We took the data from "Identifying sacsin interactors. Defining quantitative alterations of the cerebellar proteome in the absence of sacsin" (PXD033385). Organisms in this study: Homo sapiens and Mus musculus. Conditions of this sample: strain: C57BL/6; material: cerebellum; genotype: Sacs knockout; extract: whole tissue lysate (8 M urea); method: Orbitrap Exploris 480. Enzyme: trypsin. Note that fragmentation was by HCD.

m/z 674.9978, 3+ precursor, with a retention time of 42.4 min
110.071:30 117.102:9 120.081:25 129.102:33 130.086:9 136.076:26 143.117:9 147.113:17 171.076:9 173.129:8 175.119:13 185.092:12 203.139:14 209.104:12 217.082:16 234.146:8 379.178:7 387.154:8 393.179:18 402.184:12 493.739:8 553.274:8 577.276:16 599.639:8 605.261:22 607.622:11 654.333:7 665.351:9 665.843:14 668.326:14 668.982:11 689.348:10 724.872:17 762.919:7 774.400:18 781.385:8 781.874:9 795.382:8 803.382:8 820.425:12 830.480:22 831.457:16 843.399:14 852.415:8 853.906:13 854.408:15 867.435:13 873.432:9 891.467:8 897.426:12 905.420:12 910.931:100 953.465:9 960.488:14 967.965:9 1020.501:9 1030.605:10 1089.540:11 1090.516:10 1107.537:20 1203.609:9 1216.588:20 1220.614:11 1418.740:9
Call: VC(cam)HAHPTLSEAFREANLA, very likely
Mods: carbamidomethylation on C2; Molecular formula: C87H135N27O27S; Theoretical neutral mass: 2021.9741 Da; Explained intensity: 45%; Backbone bonds with an ion: 8 of 17; Peptide ends: one end was not made by the enzyme
Peaks accounted for:
m/z 203.139: y2
m/z 820.425: y7
m/z 891.467: y8
m/z 1020.501: y9
m/z 1107.537: y10
m/z 1220.614: y11
m/z 1418.740: y13
m/z 605.261: b5
m/z 402.184: b7++
m/z 853.906: b15++
m/z 910.931: b16++
m/z 1089.540: y10-H2O
m/z 1090.516: y10-NH3
m/z 1203.609: y11-NH3
m/z 873.432: y16-H2O++
m/z 953.465: y17-H2O++
m/z 393.179: b7-H2O++
m/z 668.982: p-H2O+++
m/z 209.104: internal HA
m/z 217.082: internal SE
m/z 110.071: imm. H
m/z 120.081: imm. F
m/z 854.408: b15++ isotope